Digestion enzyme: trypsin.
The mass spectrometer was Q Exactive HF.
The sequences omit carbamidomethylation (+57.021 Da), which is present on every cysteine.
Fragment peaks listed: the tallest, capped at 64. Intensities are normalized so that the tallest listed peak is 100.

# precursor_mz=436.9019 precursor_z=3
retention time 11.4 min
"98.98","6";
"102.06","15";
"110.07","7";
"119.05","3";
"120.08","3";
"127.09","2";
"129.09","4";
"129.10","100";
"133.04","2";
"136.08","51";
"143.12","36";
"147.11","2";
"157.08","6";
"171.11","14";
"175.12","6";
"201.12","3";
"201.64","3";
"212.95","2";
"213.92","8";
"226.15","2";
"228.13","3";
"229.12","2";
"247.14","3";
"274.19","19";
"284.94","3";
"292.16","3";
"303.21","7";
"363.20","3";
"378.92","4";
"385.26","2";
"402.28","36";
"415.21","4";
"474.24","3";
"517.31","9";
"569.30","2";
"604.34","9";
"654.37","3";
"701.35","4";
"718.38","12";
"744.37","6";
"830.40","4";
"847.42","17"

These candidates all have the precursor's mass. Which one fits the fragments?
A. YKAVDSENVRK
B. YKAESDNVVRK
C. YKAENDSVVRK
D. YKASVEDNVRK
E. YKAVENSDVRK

E, sequence YKAVENSDVRK.

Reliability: confident, 99%
Fragment annotation: 102.06 -> imm E, 129.10 -> y1-18, 136.08 -> imm Y, 147.11 -> y1, 201.64 -> y3^2, 292.16 -> b2, 303.21 -> y2, 363.20 -> b3, 385.26 -> y3-17, 402.28 -> y3, 415.21 -> y7-18^2, 517.31 -> y4, 604.34 -> y5, 701.35 -> y6-17, 718.38 -> y6, 830.40 -> y7-17, 847.42 -> y7